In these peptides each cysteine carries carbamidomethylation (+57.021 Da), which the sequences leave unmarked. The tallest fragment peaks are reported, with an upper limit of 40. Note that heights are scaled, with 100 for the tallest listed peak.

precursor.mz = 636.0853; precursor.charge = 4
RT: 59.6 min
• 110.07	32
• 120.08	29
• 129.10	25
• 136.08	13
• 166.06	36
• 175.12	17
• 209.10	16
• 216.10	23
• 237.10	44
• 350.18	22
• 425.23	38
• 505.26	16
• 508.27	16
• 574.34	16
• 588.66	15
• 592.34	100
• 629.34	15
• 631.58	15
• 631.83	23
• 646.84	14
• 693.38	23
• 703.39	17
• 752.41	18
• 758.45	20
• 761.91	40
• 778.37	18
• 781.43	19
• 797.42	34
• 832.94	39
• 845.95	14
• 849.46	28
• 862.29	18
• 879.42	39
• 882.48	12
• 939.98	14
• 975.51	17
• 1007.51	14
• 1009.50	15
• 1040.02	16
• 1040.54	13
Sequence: [Formyl]-HALLEADVAAHQDRIDGITIQAR - 75%; or another sequence or form - 25%
Marked peaks: {"H immonium": 110.07, "b1": 166.06, "y1": 175.12, "a2": 209.10, "b2": 237.10, "b3": 350.18, "y13³⁺": 508.27, "y16³⁺": 588.66, "y11²⁺": 629.34, "prec-H2O⁴⁺": 631.58, "prec-NH3⁴⁺": 631.83, "y12²⁺": 693.38, "y7": 758.45, "y13²⁺": 761.91, "b7": 778.37, "y14²⁺": 797.42, "y15²⁺": 832.94, "y16²⁺": 882.48, "y17²⁺": 939.98, "y18²⁺": 975.51, "y19²⁺": 1040.02, "y19²⁺+i": 1040.54}

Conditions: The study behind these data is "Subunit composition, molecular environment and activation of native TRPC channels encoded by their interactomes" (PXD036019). Organisms in this study: Mus musculus and Rattus norvegicus. Recorded for this sample: material: brain plasma membrane-enriched fraction; genotype: TRPC1 knockout; treatment: affinity purification with anti-TRPC1 antibodies (1A+1B); extract: solubilised in ComplexioLyte CL-91. Digest: trypsin.